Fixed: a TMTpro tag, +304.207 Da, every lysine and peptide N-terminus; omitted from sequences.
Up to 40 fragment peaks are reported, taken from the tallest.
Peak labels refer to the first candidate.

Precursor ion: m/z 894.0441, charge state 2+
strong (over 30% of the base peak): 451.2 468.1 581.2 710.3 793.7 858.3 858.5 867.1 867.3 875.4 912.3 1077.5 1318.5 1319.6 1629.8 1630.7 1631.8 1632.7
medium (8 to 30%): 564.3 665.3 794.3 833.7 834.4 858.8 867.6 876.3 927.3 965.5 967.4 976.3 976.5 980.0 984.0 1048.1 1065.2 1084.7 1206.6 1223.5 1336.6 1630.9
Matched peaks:
451.2,y1 +K
564.3,y2 +I
665.3,y3 +T
875.4,y5 +PL
976.3,y6 +T
1077.5,y7 +T
1206.6,y8 +E
1319.6,y9 +I
468.1,b1 +Y
581.2,b2 +I
710.3,b3 +E
912.3,b5 +TT
1223.5,b8 +PLT
1336.6,b9 +I
1318.5,b9-H2O
876.3,y5 M+1
Best candidate: YIETTPLTIK (high)
Chemical formula: C71[13C]14H141N13[15N]4O23; Explained intensity: 46%; Species: Homo sapiens; Stretches of unproven order: P6-L7

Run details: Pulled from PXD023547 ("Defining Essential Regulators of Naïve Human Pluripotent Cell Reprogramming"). Species sampled: Homo sapiens. Conditions of this sample: material: pluripotent stem cell chromatin; extract: anti-PCGF3+5 chromatin immunoprecipitation (RIME). Proteins were digested with trypsin. Instrument: Orbitrap Fusion Lumos (fragmentation by CID). Fragments were measured at unit resolution, so match them within 0.5 m/z.